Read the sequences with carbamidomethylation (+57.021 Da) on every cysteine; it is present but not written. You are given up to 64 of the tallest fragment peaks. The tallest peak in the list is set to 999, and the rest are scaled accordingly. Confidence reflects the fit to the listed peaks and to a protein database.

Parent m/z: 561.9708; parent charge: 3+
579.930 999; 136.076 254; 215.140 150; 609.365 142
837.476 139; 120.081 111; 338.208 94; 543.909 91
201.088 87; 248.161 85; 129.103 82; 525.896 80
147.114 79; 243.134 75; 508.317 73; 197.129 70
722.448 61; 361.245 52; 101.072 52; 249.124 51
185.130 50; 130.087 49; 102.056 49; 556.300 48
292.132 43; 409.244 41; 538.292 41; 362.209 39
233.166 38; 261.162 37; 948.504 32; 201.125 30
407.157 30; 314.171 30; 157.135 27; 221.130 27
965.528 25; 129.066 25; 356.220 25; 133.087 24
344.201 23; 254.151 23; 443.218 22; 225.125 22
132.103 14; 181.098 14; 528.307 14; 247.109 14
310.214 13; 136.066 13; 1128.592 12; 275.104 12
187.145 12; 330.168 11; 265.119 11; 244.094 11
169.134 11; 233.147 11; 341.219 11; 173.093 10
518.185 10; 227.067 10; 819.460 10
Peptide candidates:
  ELLAEYQDLTFLTK | 99%
Chemical formula: C78H122N16O25
Monoisotopic mass: 1682.8767 Da
Protein match: Calcium and integrin-binding protein 1 (CIB1, Q99828)
Location: 11-24
Species: Homo sapiens
Assignments: 147.114: y1, 248.161: y2, 361.245: y3, 508.317: y4, 609.365: y5, 722.448: y6, 837.476: y7, 965.528: y8, 1128.592: y9, 243.134: b2, 356.220: b3, 556.300: b5, 129.103: y1-H2O, 130.087: y1-NH3, 819.460: y7-H2O, 948.504: y8-NH3, 225.125: b2-H2O, 338.208: b3-H2O, 409.244: b4-H2O, 538.292: b5-H2O, 102.056: a1, 215.140: a2, 528.307: a5, 157.135: int LA-CO, 173.093: int AE-CO, 185.130: int LA, 201.088: int AE, 221.130: int TF-CO, 233.166: int FL-CO, 244.094: int QD, 249.124: int TF, 261.162: int FL, 292.132: int YQ, 314.171: int LAE, 330.168: int DLT, 344.201: int LTF-H2O, 362.209: int LTF, 407.157: int YQD, 101.072: imm Q, 120.081: imm F, 136.076: imm Y

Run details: Derived from Homo sapiens. Sample conditions: material: colorectal tissue, microdissected cells (FFPE); clinical group: adenoma. The digest was prepared with trypsin. Ions fragmented via HCD.